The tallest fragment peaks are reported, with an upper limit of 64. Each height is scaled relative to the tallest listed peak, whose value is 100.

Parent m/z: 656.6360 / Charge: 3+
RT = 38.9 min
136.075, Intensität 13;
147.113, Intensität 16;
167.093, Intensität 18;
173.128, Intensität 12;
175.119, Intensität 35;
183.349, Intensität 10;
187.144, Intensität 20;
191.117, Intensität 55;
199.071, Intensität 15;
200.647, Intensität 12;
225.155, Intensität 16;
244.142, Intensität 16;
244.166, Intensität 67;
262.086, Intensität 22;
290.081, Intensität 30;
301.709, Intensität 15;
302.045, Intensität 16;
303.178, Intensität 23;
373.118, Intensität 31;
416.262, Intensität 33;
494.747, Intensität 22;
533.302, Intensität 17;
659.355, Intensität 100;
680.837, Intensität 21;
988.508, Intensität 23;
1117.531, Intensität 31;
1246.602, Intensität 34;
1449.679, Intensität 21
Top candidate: AFC[Carbamidomethyl]ETLEETNYH[Carbamidomethyl]LQR, 0.35
Observed mass: 1966.886 Da
Identified fragments:
* 175.119 = y1+
* 303.178 = y2+
* 416.262 = y3+
* 988.508 = y7+
* 494.747 = y7++
* 1117.531 = y8+
* 1246.602 = y9+
* 191.117 = a2+
* 136.075 = Y immonium

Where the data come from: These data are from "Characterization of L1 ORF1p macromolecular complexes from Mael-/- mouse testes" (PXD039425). This sample is of Mus musculus origin. Conditions of this sample: strain: C57BL/6; material: testis extract; genotype: Mael knockout; time: 3 months of age; treatment: anti-ORF1p immunoprecipitation; extract: 300 mM KCl wash; rnase treatment: none. The proteins underwent trypsin digestion. The measurements used Q Exactive as the mass spectrometer and HCD for fragmentation.